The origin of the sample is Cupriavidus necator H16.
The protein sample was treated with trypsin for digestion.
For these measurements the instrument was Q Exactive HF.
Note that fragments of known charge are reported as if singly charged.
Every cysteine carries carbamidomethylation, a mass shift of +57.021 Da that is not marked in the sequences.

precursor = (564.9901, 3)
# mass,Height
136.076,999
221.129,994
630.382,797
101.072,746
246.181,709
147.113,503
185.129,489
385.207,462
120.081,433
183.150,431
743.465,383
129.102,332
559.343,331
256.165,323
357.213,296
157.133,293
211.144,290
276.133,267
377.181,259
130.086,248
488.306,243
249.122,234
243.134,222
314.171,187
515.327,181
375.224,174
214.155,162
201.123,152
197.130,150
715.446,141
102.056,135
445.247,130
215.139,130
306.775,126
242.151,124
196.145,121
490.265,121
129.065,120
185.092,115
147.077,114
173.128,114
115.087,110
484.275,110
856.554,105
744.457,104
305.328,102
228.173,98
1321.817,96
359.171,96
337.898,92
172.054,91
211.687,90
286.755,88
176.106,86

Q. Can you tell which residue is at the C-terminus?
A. That is lysine (K).

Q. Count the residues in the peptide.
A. It contains 15 residues.

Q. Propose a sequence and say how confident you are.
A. TFQLYSPLIAAIEVK - 99%

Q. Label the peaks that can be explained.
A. y(1) at 147.113 | y(2) at 246.181 | y(3) at 375.224 | y(4) at 488.306 | y(5) at 559.343 | y(6) at 630.382 | y(7) at 743.465 | y(8) at 856.554 | b(2) at 249.122 | b(3) at 377.181 | b(4) at 490.265 | y(1)-H2O at 129.102 | y(1)-NH3 at 130.086 | y(2)-H2O at 228.173 | y(3)-H2O at 357.213 | b(3)-H2O at 359.171 | a(2) at 221.129 | internal IA-CO at 157.133 | internal PL-CO at 183.150 | internal SP at 185.092 | internal IA at 185.129 | internal PL at 211.144 | internal QL-CO at 214.155 | internal IE-CO at 215.139 | internal QL at 242.151 | internal IE at 243.134 | internal IAA at 256.165 | internal FQ at 276.133 | internal AIE at 314.171 | internal AAIE at 385.207 | Q immonium at 101.072 | E immonium at 102.056 | F immonium at 120.081 | Y immonium at 136.076

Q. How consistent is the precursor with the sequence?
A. Calculation gives m/z 564.9905, hence an error of -0.8 ppm.